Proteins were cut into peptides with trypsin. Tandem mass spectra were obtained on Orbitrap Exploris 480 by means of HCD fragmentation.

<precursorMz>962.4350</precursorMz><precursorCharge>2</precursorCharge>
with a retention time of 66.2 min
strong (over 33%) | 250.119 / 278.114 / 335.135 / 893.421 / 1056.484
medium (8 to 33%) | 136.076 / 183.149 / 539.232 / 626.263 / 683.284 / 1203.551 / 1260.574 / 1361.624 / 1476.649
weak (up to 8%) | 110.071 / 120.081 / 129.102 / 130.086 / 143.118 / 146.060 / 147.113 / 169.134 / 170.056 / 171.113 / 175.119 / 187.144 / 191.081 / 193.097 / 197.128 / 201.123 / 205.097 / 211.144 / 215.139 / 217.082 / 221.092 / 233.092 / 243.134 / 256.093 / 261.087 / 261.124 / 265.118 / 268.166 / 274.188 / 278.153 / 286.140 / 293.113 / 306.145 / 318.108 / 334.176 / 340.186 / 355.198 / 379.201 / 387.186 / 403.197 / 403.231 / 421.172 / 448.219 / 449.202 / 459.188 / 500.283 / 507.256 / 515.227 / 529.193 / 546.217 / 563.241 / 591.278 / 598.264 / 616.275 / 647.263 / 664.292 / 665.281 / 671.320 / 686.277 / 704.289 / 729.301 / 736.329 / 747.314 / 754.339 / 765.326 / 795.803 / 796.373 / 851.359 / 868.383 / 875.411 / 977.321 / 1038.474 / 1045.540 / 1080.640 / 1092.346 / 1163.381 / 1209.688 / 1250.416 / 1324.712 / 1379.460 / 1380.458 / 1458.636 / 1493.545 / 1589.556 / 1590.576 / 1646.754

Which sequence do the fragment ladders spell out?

Converting the precursor at m/z 962.4350 (2+) to neutral mass gives 1922.855 Da.

y-ion ladder, read starting at the C-terminus, from H2O plus a proton (19.018):
y1 147.113: +128.095 = K
y2 278.153: +131.040 = M
y3 379.201: +101.048 = T
y4 539.232: +160.031 = C(+57.02)
y5 626.263: +87.031 = S
y6 683.284: +57.021 = G
y7 796.373: +113.089 = L/I
y8 893.421: +97.048 = P
y9 1056.484: +163.063 = Y
y10 1203.551: +147.067 = F
y11 1260.574: +57.023 = G
y12 1361.624: +101.050 = T
y13 1476.649: +115.025 = D
y15 1646.754: +170.105 = a gap that fits A + V, or G + L/I (order open)
Remaining mass between the last y ion and MH+: 277.11 = a gap that fits N + Y (order open)

b ladder (N-terminus first), start = proton (1.007):
b2 278.114: +277.107 = a gap that fits N + Y (order open)
b3 335.135: +57.021 = G
b4 448.219: +113.084 = L/I
b5 563.241: +115.022 = D
b6 664.292: +101.051 = T
b8 868.383: +204.091 = a gap that fits F + G (order open)

These singly charged ions give only part of the sequence: [277.107]GLDTGFYPLGSC(+57.02)TMK. Mass does not tell L from I, so L stands for either.

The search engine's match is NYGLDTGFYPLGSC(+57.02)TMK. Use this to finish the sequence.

277.107 = NY (calculated 277.106)
Whole peptide: calculated 1922.854 Da, measured 1922.855.

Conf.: 99%
Peak annotations: immonium F at 120.08 | y1-H2O at 129.10 | y1-NH3 at 130.09 | immonium Y at 136.08 | internal GL-CO at 143.12 | y1 at 147.11 | internal GL at 171.11 | internal PL-CO at 183.15 | internal YG-CO at 193.10 | internal GF at 205.10 | internal PL at 211.14 | internal DT at 217.08 | internal YG at 221.09 | a2 at 250.12 | b2-NH3 at 261.09 | y2-NH3 at 261.12 | internal PLG at 268.17 | b2 at 278.11 | y2 at 278.15 | internal GLD at 286.14 | internal TGF at 306.15 | b3-NH3 at 318.11 | internal YGL at 334.18 | b3 at 335.14 | internal PLGS at 355.20 | y3 at 379.20 | internal GLDT at 387.19 | internal DTGF at 421.17 | b4 at 448.22 | internal YGLD at 449.20 | internal PLGSC(+57.02) at 515.23 | y4 at 539.23 | b5-NH3 at 546.22 | b5 at 563.24 | internal PLGSC(+57.02)T at 616.28 | y5 at 626.26 | b6-NH3 at 647.26 | b6 at 664.29 | y6 at 683.28 | b7-NH3 at 704.29 | y7 at 796.37 | b8-NH3 at 851.36 | b8 at 868.38 | y8-H2O at 875.41 | y8 at 893.42 | y9-H2O at 1038.47 | y9 at 1056.48 | y10 at 1203.55 | y11 at 1260.57 | y12 at 1361.62 | y13-H2O at 1458.64 | y13 at 1476.65 | y15 at 1646.75